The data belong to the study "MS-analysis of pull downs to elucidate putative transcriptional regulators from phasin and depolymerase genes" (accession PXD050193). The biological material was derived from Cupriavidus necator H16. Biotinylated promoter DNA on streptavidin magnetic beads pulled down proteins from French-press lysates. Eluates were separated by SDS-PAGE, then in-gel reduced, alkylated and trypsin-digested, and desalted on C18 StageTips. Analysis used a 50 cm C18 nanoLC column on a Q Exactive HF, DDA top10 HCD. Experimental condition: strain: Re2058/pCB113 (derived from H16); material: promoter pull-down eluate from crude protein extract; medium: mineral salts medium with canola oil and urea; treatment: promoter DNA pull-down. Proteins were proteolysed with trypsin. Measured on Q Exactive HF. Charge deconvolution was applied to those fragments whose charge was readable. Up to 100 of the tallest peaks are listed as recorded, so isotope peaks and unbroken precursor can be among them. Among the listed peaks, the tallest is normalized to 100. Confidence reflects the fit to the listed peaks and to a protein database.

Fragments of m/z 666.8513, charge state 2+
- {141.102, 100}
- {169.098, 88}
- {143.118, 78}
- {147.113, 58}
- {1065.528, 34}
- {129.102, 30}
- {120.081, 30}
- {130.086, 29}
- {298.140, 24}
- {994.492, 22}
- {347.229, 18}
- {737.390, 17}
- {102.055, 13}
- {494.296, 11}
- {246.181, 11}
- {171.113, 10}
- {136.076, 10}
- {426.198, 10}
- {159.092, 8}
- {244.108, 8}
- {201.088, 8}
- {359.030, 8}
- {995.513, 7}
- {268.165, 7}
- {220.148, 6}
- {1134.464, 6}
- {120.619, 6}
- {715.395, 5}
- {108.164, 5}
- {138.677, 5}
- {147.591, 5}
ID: GLPAEQGWFTVK, 0.99
Molecular formula: C63H93N15O17
Monoisotopic mass: 1331.6874 Da
Error: +0.5 ppm
Matched intensity: 91%
Neutral mass: 1331.688 Da
Residues the ladder does not order: G1-L2, E5-Q6, G7-W8
Interpreted peaks: 141.102 = internal-PA-CO; 169.098 = internal-PA; 143.118 = a2+; 147.113 = y1+; 1065.528 = y9+; 129.102 = y1-H2O+; 120.081 = immonium F; 130.086 = y1-NH3+; 298.140 = internal-PAE; 994.492 = y8+; 347.229 = y3+; 737.390 = y6+; 102.055 = immonium E; 494.296 = y4+; 246.181 = y2+; 171.113 = b2+; 426.198 = internal-PAEQ; 159.092 = immonium W; 244.108 = internal-GW; 201.088 = internal-AE; 268.165 = b3+